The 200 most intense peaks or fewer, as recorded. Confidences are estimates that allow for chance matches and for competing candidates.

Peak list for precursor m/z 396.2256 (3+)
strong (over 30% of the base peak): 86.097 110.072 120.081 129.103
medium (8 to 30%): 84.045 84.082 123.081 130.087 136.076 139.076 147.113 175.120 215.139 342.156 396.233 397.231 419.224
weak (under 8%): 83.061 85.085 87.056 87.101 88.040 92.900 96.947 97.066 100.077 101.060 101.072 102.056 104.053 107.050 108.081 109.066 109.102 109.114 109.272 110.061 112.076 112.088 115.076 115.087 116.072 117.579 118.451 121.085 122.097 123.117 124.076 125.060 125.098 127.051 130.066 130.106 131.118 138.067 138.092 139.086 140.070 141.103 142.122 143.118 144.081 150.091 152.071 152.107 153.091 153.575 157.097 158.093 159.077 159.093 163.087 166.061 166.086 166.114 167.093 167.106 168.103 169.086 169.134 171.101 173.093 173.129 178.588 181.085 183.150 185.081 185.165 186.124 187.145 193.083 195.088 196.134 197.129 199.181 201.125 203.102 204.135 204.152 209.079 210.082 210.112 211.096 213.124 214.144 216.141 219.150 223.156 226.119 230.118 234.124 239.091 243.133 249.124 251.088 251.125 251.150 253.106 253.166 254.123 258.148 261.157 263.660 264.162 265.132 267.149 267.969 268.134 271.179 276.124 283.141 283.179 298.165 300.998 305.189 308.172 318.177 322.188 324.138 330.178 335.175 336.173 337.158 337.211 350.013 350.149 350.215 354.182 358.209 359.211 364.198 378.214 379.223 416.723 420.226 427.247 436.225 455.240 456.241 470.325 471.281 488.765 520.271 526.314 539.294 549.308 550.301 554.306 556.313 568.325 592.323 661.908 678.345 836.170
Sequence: FGHLVLTTGNK (very strong, 99%)
Modifications: none
Formula: C54H87N15O15
Explained intensity: 40%
Cleavages seen: 8 of 10
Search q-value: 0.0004
From protein: Glutamine-dependent NAD(+) synthetase (nadE, A0A0K2G9R3)
Taxon: Nitrospira moscoviensis
Measured neutral mass: 1185.655 Da
Residues the ladder does not order: F1-H3
Peak identities: Imm-K-NH3 at 84.082; Imm-K-NH3 iso1 at 85.085; Imm-L/I at 86.097; Imm-N at 87.056; Imm-L/I iso1 at 87.101; Imm-H at 110.072; Imm-F at 120.081; Imm-F iso1 at 121.085; y1-H2O at 129.103; y1-NH3 at 130.087; y1-H2O iso1 at 130.106; y1 at 147.113; y4++ at 210.112; y2 at 261.157; y6-H2O++ at 308.172; y3 at 318.177; b3 at 342.156; int HLV at 350.215; y4 at 419.224; y4 iso1 at 420.226; a4 at 427.247; b4 at 455.240; b4 iso1 at 456.241; y5 at 520.271; a5 at 526.314; b5 at 554.306

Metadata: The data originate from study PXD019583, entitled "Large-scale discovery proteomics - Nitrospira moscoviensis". Organism: Nitrospira moscoviensis. Sample details: strain: M-1; genome: NZ_CP011801.1; material: cells; medium: NOB mineral salts medium with nitrite; setting: membrane bioreactor, steady state; extract: membrane protein fraction (DDM solubilised). The digest was prepared with trypsin. Instrument for these spectra: Q Exactive.